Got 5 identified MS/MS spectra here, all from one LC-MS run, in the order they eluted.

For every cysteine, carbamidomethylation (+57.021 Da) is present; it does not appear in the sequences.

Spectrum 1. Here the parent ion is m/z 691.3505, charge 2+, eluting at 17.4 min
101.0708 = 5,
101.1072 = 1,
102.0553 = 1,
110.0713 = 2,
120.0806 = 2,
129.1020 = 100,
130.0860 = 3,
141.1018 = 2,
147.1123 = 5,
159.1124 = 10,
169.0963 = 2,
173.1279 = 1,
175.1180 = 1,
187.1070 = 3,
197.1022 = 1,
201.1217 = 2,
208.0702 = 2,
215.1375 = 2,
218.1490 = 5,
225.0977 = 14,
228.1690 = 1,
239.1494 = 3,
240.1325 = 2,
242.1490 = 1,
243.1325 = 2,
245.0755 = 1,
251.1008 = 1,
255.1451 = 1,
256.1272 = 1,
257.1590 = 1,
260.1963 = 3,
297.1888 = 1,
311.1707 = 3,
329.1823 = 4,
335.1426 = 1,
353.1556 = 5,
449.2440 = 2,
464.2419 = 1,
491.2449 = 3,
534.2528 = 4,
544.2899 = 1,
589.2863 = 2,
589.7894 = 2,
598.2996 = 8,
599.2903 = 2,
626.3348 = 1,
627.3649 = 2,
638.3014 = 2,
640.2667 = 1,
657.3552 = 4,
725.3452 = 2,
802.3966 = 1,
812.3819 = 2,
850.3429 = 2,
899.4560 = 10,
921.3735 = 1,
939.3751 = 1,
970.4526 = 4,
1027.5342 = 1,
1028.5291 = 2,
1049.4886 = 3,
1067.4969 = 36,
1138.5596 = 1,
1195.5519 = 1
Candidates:
1) SVKPASSSFGSEAK - very high
Fragment matches:
imm(K) 101.1072
imm(E) 102.0553
imm(F) 120.0806
y1-H2O+ 129.1020
y1-NH3+ 130.0860
y1+ 147.1123
a2+ 159.1124
b2-H2O+ 169.0963
b2+ 187.1070
y2-NH3+ 201.1217
y2+ 218.1490
internal PAS 256.1272
b3-H2O+ 297.1888
b7++ 329.1823
y5+ 491.2449
y11++ 534.2528
y12-NH3++ 589.7894
y12++ 598.2996
b7+ 657.3552
y7+ 725.3452
y8+ 812.3819
y10+ 970.4526
y11-H2O+ 1049.4886
y11+ 1067.4969

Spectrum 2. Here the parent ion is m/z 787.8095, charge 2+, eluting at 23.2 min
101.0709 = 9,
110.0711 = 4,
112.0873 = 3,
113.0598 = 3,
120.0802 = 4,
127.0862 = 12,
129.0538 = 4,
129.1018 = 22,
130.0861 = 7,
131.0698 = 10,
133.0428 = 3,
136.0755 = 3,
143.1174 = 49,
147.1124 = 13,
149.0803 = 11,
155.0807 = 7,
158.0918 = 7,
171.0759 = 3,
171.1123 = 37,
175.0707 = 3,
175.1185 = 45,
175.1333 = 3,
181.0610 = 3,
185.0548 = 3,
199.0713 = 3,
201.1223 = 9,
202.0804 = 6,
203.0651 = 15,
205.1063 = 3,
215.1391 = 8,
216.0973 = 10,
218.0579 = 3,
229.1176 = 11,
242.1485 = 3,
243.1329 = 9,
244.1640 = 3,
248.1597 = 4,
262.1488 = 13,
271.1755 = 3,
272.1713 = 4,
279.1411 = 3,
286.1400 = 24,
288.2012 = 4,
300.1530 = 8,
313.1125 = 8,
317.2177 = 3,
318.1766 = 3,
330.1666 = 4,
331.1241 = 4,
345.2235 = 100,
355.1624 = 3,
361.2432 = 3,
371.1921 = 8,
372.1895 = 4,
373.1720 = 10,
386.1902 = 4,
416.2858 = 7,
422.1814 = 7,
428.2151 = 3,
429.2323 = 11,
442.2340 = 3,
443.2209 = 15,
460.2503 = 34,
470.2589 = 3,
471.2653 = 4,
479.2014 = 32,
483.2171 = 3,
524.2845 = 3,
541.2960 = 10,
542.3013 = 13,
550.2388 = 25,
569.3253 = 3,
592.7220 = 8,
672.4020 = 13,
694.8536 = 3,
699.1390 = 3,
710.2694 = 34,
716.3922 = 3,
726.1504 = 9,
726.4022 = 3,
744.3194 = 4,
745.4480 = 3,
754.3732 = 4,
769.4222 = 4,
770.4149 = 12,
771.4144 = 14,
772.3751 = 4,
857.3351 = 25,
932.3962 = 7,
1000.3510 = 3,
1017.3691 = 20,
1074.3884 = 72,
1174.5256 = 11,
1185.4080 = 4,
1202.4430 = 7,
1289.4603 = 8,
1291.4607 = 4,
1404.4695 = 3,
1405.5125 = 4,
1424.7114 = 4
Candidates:
1) GLDSQGCFCAGCSR - very high
Fragment matches:
imm(Q) 101.0709
imm(R-NH3) 112.0873
imm(F) 120.0802
imm(C(cam)) 133.0428
a2+ 143.1174
y1-NH3+ 158.0918
b2+ 171.1123
internal DS-CO 175.0707
y1+ 175.1185
internal DS-H2O 185.0548
internal LD-CO 201.1223
internal DS 203.0651
internal SQ 216.0973
internal GC 218.0579
internal LD 229.1176
y2+ 262.1488
b3+ 286.1400
internal DSQ-H2O 313.1125
internal DSQ 331.1241
b4-H2O+ 355.1624
b4+ 373.1720
y3+ 422.1814
y4+ 479.2014
b5-H2O+ 483.2171
y5+ 550.2388
y10-H2O++ 592.7220
y6+ 710.2694
y7+ 857.3351
y8-NH3+ 1000.3510
y8+ 1017.3691
y9+ 1074.3884
y10-NH3+ 1185.4080
y10+ 1202.4430

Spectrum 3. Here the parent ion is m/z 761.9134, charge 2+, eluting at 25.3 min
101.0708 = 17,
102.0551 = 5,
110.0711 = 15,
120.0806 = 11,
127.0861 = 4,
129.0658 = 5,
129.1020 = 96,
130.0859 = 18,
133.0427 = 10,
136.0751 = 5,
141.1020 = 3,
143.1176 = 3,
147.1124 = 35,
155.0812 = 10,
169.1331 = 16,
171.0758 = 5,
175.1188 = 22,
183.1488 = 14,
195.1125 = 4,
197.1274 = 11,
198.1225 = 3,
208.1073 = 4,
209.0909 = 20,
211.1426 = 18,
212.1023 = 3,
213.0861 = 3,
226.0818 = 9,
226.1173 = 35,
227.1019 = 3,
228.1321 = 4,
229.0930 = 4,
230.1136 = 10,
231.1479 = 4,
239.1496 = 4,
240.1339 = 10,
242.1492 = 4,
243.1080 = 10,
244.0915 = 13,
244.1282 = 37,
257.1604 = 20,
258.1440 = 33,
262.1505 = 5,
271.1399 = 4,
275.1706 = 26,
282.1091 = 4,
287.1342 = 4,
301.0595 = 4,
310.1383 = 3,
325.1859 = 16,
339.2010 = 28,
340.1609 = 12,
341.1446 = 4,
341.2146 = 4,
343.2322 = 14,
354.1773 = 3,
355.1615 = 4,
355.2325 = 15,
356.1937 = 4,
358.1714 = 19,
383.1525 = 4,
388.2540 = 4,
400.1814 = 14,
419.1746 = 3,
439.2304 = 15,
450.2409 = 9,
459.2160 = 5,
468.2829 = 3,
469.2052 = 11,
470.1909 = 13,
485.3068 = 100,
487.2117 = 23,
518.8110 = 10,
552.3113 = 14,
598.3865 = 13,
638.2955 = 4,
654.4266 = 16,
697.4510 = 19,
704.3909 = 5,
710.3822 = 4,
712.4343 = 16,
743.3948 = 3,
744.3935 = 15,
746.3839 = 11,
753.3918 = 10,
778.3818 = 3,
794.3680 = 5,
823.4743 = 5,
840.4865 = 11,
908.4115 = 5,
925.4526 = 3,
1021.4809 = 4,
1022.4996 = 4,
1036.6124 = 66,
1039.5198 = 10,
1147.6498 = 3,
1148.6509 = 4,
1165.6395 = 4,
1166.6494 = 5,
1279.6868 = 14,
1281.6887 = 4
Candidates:
1) DKNEPVQNLPIQK - very high
Fragment matches:
imm(Q) 101.0708
imm(E) 102.0551
y1-H2O+ 129.1020
y1-NH3+ 130.0859
y1+ 147.1124
internal PV-CO 169.1331
internal LP-CO 183.1488
internal PV 197.1274
internal LP 211.1426
internal NE-H2O 226.0818
b2-H2O+ 226.1173
b2-NH3+ 227.1019
internal VQ 228.1321
internal IQ 242.1492
internal QN 243.1080
internal NE 244.0915
b2+ 244.1282
y2-H2O+ 257.1604
y2-NH3+ 258.1440
y2+ 275.1706
internal PVQ 325.1859
internal PIQ 339.2010
b3-H2O+ 340.1609
b3-NH3+ 341.1446
internal QNL 356.1937
b3+ 358.1714
y3+ 388.2540
internal PVQN 439.2304
a4+ 459.2160
y4-NH3+ 468.2829
b4-H2O+ 469.2052
b4-NH3+ 470.1909
y4+ 485.3068
b4+ 487.2117
y9++ 518.8110
internal PVQNL 552.3113
y5+ 598.3865
y12++ 704.3909
y6+ 712.4343
precursor-NH3++ 753.3918
b7-NH3+ 794.3680
y7-NH3+ 823.4743
y7+ 840.4865
b8-NH3+ 908.4115
b9-NH3+ 1021.4809
y9+ 1036.6124
y10-H2O+ 1147.6498
y10-H2O+ M+1 1148.6509
y10+ 1165.6395
y10+ M+1 1166.6494
y11+ 1279.6868

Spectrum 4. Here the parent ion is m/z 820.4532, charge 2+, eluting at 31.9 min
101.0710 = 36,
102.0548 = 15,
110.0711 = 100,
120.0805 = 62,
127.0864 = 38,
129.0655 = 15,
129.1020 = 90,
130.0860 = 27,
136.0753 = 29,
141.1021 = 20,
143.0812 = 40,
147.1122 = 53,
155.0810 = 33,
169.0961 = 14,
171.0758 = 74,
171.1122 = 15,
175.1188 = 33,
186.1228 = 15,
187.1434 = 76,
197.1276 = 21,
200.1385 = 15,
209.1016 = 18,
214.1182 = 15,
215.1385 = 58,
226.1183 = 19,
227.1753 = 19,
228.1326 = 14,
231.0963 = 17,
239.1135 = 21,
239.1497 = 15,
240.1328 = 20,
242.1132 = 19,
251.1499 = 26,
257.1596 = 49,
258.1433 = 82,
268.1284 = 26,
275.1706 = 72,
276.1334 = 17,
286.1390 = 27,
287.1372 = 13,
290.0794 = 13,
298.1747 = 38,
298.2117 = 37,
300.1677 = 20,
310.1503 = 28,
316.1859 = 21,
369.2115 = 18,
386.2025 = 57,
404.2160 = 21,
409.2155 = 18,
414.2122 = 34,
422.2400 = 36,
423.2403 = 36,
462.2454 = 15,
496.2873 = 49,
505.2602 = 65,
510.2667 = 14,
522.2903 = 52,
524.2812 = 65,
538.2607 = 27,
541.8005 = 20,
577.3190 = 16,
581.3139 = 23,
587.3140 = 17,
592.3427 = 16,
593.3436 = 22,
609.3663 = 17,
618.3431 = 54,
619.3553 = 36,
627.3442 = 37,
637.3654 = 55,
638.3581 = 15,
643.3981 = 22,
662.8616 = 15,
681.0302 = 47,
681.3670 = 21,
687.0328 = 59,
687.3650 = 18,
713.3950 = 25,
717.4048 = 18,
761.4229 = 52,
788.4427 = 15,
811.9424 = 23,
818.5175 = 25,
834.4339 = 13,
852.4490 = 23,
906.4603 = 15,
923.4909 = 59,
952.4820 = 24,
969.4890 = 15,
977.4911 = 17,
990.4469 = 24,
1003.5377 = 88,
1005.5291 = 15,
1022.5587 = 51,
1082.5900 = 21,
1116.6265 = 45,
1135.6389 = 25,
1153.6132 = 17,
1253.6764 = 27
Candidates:
1) TLTAHLSQAVLTEQK - very high
Fragment matches:
imm(Q) 101.0710
imm(E) 102.0548
imm(H) 110.0711
y1-H2O+ 129.1020
y1-NH3+ 130.0860
y1+ 147.1122
internal AV 171.1122
a2+ 187.1434
b2-H2O+ 197.1276
internal AH 209.1016
b2+ 215.1385
internal TE 231.0963
internal HL 251.1499
y2-H2O+ 257.1596
y2-NH3+ 258.1433
y2+ 275.1706
b3-H2O+ 298.1747
internal TAH 310.1503
b3+ 316.1859
b4-H2O+ 369.2115
y3-H2O+ 386.2025
y3+ 404.2160
internal AHLS 409.2155
b9++ 462.2454
a5+ 496.2873
y4+ 505.2602
b5+ 524.2812
a6+ 609.3663
y5+ 618.3431
b6-H2O+ 619.3553
y11++ 627.3442
b6+ 637.3654
y12++ 662.8616
y6+ 717.4048
y7+ 788.4427
precursor-NH3++ 811.9424
b8+ 852.4490
b9-NH3+ 906.4603
b9+ 923.4909
y9+ 1003.5377
b10-NH3+ 1005.5291
b10+ 1022.5587
y10+ 1116.6265
b11+ 1135.6389
y11+ 1253.6764

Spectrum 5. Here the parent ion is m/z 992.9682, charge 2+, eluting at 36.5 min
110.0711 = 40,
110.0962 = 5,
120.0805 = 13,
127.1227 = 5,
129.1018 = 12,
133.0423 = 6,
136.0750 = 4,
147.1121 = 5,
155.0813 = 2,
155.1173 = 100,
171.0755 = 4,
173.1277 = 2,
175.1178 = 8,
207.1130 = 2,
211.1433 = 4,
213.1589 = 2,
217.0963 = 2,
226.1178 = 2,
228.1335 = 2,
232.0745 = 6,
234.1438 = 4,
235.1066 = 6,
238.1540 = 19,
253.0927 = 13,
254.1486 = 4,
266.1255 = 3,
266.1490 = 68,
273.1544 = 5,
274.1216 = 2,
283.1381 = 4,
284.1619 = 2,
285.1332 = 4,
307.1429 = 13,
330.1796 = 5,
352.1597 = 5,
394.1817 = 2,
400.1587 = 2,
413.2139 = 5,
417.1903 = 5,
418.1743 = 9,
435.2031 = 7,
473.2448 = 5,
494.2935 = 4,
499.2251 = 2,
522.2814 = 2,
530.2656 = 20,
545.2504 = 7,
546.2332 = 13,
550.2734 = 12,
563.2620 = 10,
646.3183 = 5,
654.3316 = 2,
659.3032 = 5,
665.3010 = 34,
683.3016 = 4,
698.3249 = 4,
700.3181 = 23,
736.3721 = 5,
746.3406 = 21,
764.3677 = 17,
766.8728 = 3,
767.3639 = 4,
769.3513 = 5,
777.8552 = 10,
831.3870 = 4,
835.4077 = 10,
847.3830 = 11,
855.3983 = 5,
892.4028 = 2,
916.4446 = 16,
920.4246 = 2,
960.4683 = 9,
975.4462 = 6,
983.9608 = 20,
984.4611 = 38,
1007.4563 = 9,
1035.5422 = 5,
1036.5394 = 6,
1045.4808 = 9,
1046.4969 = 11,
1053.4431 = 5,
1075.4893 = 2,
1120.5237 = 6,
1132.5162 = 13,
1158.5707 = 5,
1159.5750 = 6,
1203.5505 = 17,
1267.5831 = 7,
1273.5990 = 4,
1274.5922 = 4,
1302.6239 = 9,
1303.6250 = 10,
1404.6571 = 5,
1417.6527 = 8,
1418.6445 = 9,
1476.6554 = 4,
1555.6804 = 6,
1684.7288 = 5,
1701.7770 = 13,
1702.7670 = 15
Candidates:
1) [+42.0106]-LQFHDVAGDIFHQQCK - very high
Fragment matches:
imm(H) 110.0711
imm(F) 120.0805
y1-H2O+ 129.1018
imm(C(cam)) 133.0423
y1+ 147.1121
internal VAG 228.1335
internal HD 253.0927
internal HQ 266.1255
b2-H2O+ 266.1490
b2+ 284.1619
internal FH 285.1332
y2+ 307.1429
internal HDV 352.1597
internal HQQ 394.1817
internal FHD 400.1587
b3-H2O+ 413.2139
y3-H2O+ 417.1903
y3-NH3+ 418.1743
y3+ 435.2031
internal FHDV 499.2251
y4-H2O+ 545.2504
y4-NH3+ 546.2332
b4-H2O+ 550.2734
y4+ 563.2620
b5-H2O+ 665.3010
b5+ 683.3016
y5+ 700.3181
b6-H2O+ 764.3677
b13-H2O++ 766.8728
b13-NH3++ 767.3639
y13-NH3++ 769.3513
y13++ 777.8552
b14-NH3++ 831.3870
b7-H2O+ 835.4077
y6+ 847.3830
y7+ 960.4683
precursor-H2O++ 983.9608
precursor-NH3++ 984.4611
b9-H2O+ 1007.4563
y8+ 1075.4893
b10-H2O+ 1120.5237
y9+ 1132.5162
y10+ 1203.5505
y11+ 1302.6239
y11+ M+1 1303.6250
b12-H2O+ 1404.6571
y12+ 1417.6527
y12+ M+1 1418.6445
y14-NH3+ 1684.7288
y14+ 1701.7770
y14+ M+1 1702.7670
Apparently also in the isolation window: FSLCSDNLEGISEGPSNR/2 at m/z 991.45, with y1+ 175.1178, b2+ 235.1066, y4+ 473.2448, y5+ 530.2656, y7+ 746.3406, y9+ 916.4446, y10+ 1045.4808, y11+ 1158.5707

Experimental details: Taxonomy: Homo sapiens. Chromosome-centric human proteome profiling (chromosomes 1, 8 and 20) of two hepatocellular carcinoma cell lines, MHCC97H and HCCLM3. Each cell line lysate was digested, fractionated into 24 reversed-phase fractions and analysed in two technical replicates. The sample: run type: fraction series; strain: MHCC97H; material: cells; health: hepatocellular carcinoma; method: Q Exactive, data-dependent LC-MS/MS. The technique used to fragment the peptides was HCD.